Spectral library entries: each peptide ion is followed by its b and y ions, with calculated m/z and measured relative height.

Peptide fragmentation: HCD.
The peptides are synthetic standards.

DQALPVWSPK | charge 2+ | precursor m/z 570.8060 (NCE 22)
<pre>
897.519:33.54% = y8
826.482:16.97% = y7
810.414:1.72% = b7
713.398:100.00% = y6
624.335:0.79% = b6
616.345:1.02% = y5
525.267:0.42% = b5
517.277:2.96% = y4
513.293:1.17% = y9²⁺
449.263:0.15% = y8²⁺
428.214:29.54% = b4
413.745:0.69% = y7²⁺
357.203:2.12% = y6²⁺
331.198:6.79% = y3
315.130:80.08% = b3
244.166:3.48% = y2
244.093:47.92% = b2
147.113:0.51% = y1
</pre>

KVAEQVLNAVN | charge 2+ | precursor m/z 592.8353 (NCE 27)
<pre>
1052.610:43.80% = b10
953.541:96.44% = b9
882.504:25.54% = b8
768.461:21.19% = b7
757.420:0.93% = y7
655.377:23.36% = b6
556.309:6.51% = b5
530.293:3.59% = y5
526.809:6.07% = b10²⁺
477.274:100.00% = b9²⁺
441.756:38.99% = b8²⁺
428.250:5.36% = b4
417.209:3.28% = y4
384.734:8.64% = b7²⁺
328.192:1.94% = b6²⁺
303.166:3.94% = y3
299.208:3.87% = b3
232.129:23.22% = y2
228.171:2.33% = b2
133.061:77.54% = y1
</pre>

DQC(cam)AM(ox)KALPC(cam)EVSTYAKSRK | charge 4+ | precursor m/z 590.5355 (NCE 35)
<pre>
1168.632:6.92% = y10
1039.589:9.18% = y9
940.521:24.40% = y8
934.412:5.62% = b8
869.469:2.92% = y15²⁺
853.489:9.88% = y7
821.328:22.23% = b7
805.422:7.78% = y14²⁺
769.903:8.09% = y13²⁺
752.441:12.59% = y6
750.291:4.77% = b6
713.361:100.00% = y12²⁺
706.016:7.76% = y18³⁺
664.835:32.35% = y11²⁺
652.673:3.63% = y17³⁺
628.994:3.84% = y16³⁺
622.196:9.64% = b5
589.378:19.82% = y5
584.820:14.36% = y10²⁺
579.982:2.75% = y15³⁺
537.284:2.28% = y14³⁺
520.298:10.28% = y9²⁺
475.910:56.59% = y12³⁺
475.161:4.49% = b4
470.764:10.93% = y8²⁺
427.248:4.27% = y7²⁺
411.168:10.04% = b7²⁺
404.123:8.22% = b3
390.246:15.32% = y3
376.724:5.19% = y6²⁺
375.649:19.17% = b6²⁺
303.214:3.11% = y2
295.193:3.70% = y5²⁺
259.674:1.63% = y4²⁺
244.093:41.36% = b2
197.131:5.44% = y5³⁺
147.113:46.58% = y1
</pre>

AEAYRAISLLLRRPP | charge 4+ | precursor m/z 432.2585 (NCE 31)
<pre>
638.410:4.66% = y5
568.369:7.43% = y10²⁺
552.330:55.86% = y14³⁺
532.851:6.73% = y9²⁺
509.316:100.00% = y13³⁺
485.637:9.23% = y12³⁺
476.309:5.49% = y8²⁺
431.282:3.39% = y11³⁺
213.123:5.50% = y2
201.087:10.23% = b2
116.071:2.98% = y1
</pre>

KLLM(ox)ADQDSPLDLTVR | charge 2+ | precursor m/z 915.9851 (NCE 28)
<pre>
1476.700:8.75% = y13
1343.651:15.10% = b12
1329.664:30.71% = y12
1258.627:24.17% = y11
1143.600:47.78% = y10
1018.487:10.33% = b9
1015.542:37.38% = y9
931.455:52.05% = b8
900.515:100.00% = y8
851.938:9.39% = y15²⁺
816.428:5.76% = b7
813.483:41.46% = y7
795.396:42.80% = y14²⁺
738.854:8.28% = y13²⁺
688.370:40.75% = b6
672.329:4.71% = b12²⁺
603.346:16.42% = y5
573.343:15.21% = b5
502.306:10.57% = b4
488.319:87.40% = y4
375.235:21.06% = y3
355.270:27.91% = b3
274.187:11.68% = y2
242.186:5.04% = b2
175.119:25.95% = y1
</pre>

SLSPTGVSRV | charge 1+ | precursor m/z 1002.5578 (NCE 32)
<pre>
915.526:11.38% = y9
885.479:100.00% = b9
802.442:19.68% = y8
729.378:10.17% = b8
715.410:49.17% = y7
543.277:28.91% = b6
517.309:30.76% = y5
486.256:6.43% = b5
361.219:32.93% = y3
288.155:12.85% = b3
274.187:14.93% = y2
201.123:12.70% = b2
</pre>

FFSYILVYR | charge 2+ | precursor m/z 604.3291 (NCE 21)
<pre>
913.514:100.00% = y7
826.482:25.49% = y6
663.419:69.29% = y5
658.324:11.83% = b5
550.335:38.84% = y4
437.251:9.72% = y3
382.176:20.48% = b3
338.182:11.29% = y2
295.144:60.16% = b2
175.119:12.83% = y1
</pre>

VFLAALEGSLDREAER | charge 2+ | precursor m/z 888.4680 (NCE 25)
<pre>
1601.817:0.30% = b15
1401.737:0.07% = b13
1116.594:0.28% = b11
1032.507:0.18% = y9
888.483:100.00% = b9
888.453:100.00% = y7
838.934:0.04% = y15²⁺
765.400:0.07% = y14²⁺
744.429:0.22% = b7
660.342:0.56% = y5
615.386:0.08% = b6
516.757:0.33% = y9²⁺
375.199:0.17% = y3
247.144:0.08% = b2
175.119:0.44% = y1
</pre>

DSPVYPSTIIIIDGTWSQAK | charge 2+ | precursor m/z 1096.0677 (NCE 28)
<pre>
1629.885:24.87% = y15
1231.668:36.47% = y11
1118.584:31.35% = y10
1073.551:14.56% = b10
1038.554:6.33% = y19²⁺
1005.500:34.55% = y9
995.038:47.14% = y18²⁺
960.467:13.88% = b9
896.978:61.82% = y16²⁺
892.416:33.50% = y8
815.446:28.54% = y15²⁺
777.389:23.49% = y7
720.367:6.25% = y6
619.320:6.87% = y5
562.251:61.47% = b5
433.241:7.43% = y4
399.187:100.00% = b4
300.119:14.31% = b3
218.150:5.24% = y2
</pre>

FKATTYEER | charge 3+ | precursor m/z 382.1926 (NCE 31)
<pre>
596.267:41.38% = y4
549.303:9.13% = b5
448.255:4.27% = b4
433.204:100.00% = y3
347.208:3.55% = b3
304.162:57.28% = y2
298.637:3.12% = y4²⁺
276.171:5.45% = b2
175.119:34.99% = y1
</pre>

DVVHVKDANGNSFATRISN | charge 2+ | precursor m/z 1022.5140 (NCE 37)
<pre>
1593.798:14.70% = y15
1494.729:35.91% = y14
1366.635:23.83% = y13
1251.608:39.48% = y12
1180.571:11.69% = y11
1066.528:11.96% = y10
1009.506:2.82% = y9
895.463:6.25% = y8
865.932:6.68% = y16²⁺
808.431:3.87% = y7
793.420:3.70% = b7
747.868:6.22% = y14²⁺
661.363:4.38% = y6
590.326:3.51% = y5
550.298:20.62% = b5
489.278:2.43% = y4
451.230:100.00% = b4
314.171:7.21% = b3
215.103:24.29% = b2
133.061:2.24% = y1
</pre>

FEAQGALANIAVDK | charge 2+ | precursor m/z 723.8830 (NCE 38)
<pre>
1299.690:0.19% = y13
1170.648:3.06% = y12
1099.611:1.55% = y11
971.552:14.32% = y10
914.531:3.67% = y9
902.437:0.23% = b9
843.493:7.95% = y8
788.394:0.18% = b8
730.409:12.76% = y7
717.357:0.53% = b7
659.372:8.89% = y6
604.273:0.68% = b6
545.329:8.87% = y5
533.235:0.86% = b5
476.214:1.67% = b4
432.245:29.66% = y4
422.250:0.17% = y8²⁺
361.208:18.68% = y3
348.155:18.49% = b3
277.118:100.00% = b2
262.140:32.84% = y2
147.113:11.54% = y1
</pre>

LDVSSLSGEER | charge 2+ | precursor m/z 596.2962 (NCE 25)
<pre>
1078.501:13.94% = y10
1017.474:0.30% = b10
963.474:33.37% = y9
888.431:0.63% = b9
864.406:100.00% = y8
777.374:56.98% = y7
702.367:3.55% = b7
690.342:34.96% = y6
615.335:7.38% = b6
577.258:81.40% = y5
539.754:1.35% = y10²⁺
502.251:7.14% = b5
490.226:36.55% = y4
482.241:24.24% = y9²⁺
433.204:3.50% = y3
432.707:1.66% = y8²⁺
415.219:15.44% = b4
389.190:1.06% = y7²⁺
345.674:0.26% = y6²⁺
328.187:30.18% = b3
304.162:8.65% = y2
289.132:0.11% = y5²⁺
229.118:59.67% = b2
175.119:3.75% = y1
</pre>